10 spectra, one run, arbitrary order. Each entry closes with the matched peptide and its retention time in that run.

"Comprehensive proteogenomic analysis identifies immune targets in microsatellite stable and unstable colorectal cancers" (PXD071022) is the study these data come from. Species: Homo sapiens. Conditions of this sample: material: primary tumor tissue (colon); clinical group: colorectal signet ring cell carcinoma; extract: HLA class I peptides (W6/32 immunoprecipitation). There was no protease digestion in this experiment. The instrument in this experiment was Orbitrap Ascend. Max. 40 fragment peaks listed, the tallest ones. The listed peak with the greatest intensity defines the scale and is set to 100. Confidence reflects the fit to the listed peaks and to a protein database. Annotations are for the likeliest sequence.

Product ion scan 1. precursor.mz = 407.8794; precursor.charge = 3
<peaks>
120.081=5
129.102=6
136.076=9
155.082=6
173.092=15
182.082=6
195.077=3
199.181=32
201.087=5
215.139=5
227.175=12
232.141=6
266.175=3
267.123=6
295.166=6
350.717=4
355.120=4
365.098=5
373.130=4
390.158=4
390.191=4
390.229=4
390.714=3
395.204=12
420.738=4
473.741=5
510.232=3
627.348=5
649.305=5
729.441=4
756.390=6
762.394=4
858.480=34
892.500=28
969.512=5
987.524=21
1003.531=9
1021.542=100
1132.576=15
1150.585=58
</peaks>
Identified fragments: y8 at 1021.542, y9 at 1150.585, int LI-CO at 199.181, y7 at 892.500, y9-H2O at 1132.576, a2 at 173.092, int LI at 227.175, y3 at 395.204, y8-H2O at 1003.531, immonium Y at 136.076, y1 at 182.082, b2 at 201.087, y5-NH3 at 649.305, y6-NH3 at 762.394, y4 at 510.232
Assignment: AEELIRDGRY (prob. 99%)
RT (min): 46.1

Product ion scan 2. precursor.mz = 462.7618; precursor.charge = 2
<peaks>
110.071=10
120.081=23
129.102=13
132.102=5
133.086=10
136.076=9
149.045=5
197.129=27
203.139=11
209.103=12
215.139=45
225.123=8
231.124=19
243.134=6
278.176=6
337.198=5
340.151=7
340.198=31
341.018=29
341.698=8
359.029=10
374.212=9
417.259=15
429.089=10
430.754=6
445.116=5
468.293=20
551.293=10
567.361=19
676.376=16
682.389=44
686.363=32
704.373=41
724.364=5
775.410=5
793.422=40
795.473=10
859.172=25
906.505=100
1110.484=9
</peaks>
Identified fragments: a2 at 215.139, y6 at 682.389, b6-H2O at 704.373, b7 at 793.422, y3 at 340.198, y4 at 468.293, y5 at 567.361, int HA at 209.103, y2 at 203.139, immonium H at 110.071, y7 at 795.473, y6²⁺ at 341.698, b2-H2O at 225.123, b3-H2O at 340.151, b2 at 243.134, y1 at 132.102, int KHA at 337.198, b7-H2O at 775.410
Assignment: ELDVKHAL (prob. 99%)
RT (min): 48.2

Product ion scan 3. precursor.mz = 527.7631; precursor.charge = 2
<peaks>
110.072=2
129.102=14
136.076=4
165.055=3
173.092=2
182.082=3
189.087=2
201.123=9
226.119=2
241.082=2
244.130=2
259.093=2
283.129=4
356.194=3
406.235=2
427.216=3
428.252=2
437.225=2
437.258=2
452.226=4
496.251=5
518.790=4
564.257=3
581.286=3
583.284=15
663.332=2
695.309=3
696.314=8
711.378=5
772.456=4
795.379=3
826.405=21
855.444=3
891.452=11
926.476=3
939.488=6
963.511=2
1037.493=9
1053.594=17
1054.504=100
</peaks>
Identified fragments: y7 at 826.405, y5 at 583.284, a2 at 201.123, y8 at 939.488, y4 at 496.251, y6 at 711.378, immonium Y at 136.076, y6²⁺ at 356.194, y1 at 182.082, b8²⁺ at 437.225
Assignment: DLDKSTGRY (prob. 99%)
RT (min): 24.7

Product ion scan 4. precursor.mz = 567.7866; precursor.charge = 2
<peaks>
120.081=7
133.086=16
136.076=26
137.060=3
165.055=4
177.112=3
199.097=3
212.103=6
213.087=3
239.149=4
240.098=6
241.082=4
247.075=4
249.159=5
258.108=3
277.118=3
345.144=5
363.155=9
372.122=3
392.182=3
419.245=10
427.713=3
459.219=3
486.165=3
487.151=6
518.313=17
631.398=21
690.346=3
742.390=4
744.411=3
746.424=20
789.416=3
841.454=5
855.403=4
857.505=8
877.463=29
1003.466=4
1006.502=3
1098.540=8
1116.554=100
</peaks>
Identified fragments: y7 at 877.463, y5 at 631.398, y6 at 746.424, y4 at 518.313, y3 at 419.245, b4-NH3 at 487.151, b2-H2O at 240.098, b7-NH3 at 855.403, b8 at 1003.466, b2-NH3 at 241.082, b3-NH3 at 372.122, b4-H2O at 486.165, b2 at 258.108, y8 at 1006.502, b7-H2O²⁺ at 427.713
Assignment: QEMDLVRML (prob. 99%)
RT (min): 101.8

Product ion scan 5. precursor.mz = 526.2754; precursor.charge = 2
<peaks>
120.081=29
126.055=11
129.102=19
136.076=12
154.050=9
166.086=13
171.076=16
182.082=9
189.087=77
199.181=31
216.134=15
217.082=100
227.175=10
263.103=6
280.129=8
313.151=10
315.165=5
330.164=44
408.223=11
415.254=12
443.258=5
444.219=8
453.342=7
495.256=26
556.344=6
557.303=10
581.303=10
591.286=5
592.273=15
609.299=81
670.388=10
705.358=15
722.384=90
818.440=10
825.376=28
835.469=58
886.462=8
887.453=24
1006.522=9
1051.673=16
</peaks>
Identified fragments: b2 at 217.082, y6 at 722.384, y5 at 609.299, a2 at 189.087, y7 at 835.469, b3 at 330.164, int II-CO at 199.181, immonium F at 120.081, y4 at 495.256, int SK at 216.134, y5-NH3 at 592.273, y6-NH3 at 705.358, y1 at 166.086, y3 at 408.223, y7-NH3 at 818.440, int II at 227.175, b8 at 886.462, int NSKN at 444.219, y2 at 280.129, y2-NH3 at 263.103, y5-H2O at 591.286, int INSK at 443.258, int INS at 315.165
Assignment: SEIINSKNF (prob. 99%)
RT (min): 57.9

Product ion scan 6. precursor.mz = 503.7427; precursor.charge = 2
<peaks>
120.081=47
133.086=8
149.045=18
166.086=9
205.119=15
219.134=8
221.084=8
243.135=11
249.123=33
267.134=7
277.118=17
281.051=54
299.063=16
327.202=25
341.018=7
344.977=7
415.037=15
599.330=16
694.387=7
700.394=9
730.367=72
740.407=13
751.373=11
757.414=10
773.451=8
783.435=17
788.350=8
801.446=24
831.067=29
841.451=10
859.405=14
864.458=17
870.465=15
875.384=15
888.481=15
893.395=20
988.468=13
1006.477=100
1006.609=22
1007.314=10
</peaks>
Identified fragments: p at 1006.477, y6 at 730.367, immonium F at 120.081, a2 at 249.123, b2 at 277.118, y5 at 599.330, b7 at 875.384, y7 at 859.405, y2 at 219.134, b6 at 788.350
Assignment: FEMSRHSL (prob. 99%)
RT (min): 46.7

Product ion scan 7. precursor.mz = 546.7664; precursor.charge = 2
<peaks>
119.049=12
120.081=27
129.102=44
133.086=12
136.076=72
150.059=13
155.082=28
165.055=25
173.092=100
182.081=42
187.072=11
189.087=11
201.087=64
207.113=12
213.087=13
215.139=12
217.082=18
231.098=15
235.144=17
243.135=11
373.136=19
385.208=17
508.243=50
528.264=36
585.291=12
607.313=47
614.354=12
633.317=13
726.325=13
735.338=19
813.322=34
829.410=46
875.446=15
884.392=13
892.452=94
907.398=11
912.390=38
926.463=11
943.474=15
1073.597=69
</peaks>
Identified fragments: a2 at 173.092, y8 at 892.452, b2 at 201.087, y4 at 508.243, y5 at 607.313, b4 at 373.136, int GDIV at 385.208, b9 at 943.474, y1 at 150.059, b6 at 585.291
Assignment: AEGDIVKTEM (prob. 99%)
RT (min): 49.4

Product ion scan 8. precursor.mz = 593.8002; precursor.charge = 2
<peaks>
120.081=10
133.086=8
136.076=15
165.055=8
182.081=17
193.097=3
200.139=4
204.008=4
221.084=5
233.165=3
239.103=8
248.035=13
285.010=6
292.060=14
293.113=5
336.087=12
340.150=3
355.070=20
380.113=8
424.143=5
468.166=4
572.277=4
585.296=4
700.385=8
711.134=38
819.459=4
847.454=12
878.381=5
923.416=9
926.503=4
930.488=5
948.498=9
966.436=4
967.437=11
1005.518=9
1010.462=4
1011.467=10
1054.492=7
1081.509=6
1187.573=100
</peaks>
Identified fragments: y1 at 182.081, immonium Y at 136.076, b7 at 847.454, immonium F at 120.081, b9 at 1005.518, b8 at 948.498, y2 at 239.103, b6 at 700.385, b8-H2O at 930.488, a7 at 819.459, y8 at 926.503, y3 at 340.150
Assignment: MEVRAIFTGY (prob. 99%)
RT (min): 90.8

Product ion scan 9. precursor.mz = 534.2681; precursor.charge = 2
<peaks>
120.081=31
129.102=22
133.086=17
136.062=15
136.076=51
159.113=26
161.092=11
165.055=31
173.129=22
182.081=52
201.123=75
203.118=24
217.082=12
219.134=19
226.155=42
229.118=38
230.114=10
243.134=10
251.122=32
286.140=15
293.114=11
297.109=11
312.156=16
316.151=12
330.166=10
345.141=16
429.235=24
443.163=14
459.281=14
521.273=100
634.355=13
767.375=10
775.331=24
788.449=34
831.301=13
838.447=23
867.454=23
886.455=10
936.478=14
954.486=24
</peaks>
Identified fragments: b2 at 201.123, y1 at 182.081, immonium Y at 136.076, b4 at 429.235, a2 at 173.129, b3-H2O at 312.156, int TQD at 345.141, int SEV at 316.151, y2 at 297.109, b3 at 330.166, b8 at 886.455
Assignment: ISEVITQDY (prob. 99%)
RT (min): 67.6

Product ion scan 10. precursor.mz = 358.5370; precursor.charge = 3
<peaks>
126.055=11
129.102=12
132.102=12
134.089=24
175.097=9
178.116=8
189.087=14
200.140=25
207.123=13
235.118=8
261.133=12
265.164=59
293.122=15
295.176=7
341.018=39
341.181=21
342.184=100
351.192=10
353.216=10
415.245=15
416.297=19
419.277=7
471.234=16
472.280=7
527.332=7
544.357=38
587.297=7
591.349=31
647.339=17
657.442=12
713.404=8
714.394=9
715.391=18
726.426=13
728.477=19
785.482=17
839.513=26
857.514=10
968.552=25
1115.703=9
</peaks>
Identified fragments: y4 at 544.357, y7-H2O at 839.513, y3-NH3²⁺ at 200.140, y8-H2O at 968.552, y6 at 728.477, y3 at 416.297, a2 at 189.087, y5 at 657.442, y1 at 132.102, y7 at 857.514, y4-NH3 at 527.332
Assignment: SEEALQKRL (prob. 99%)
RT (min): 36.4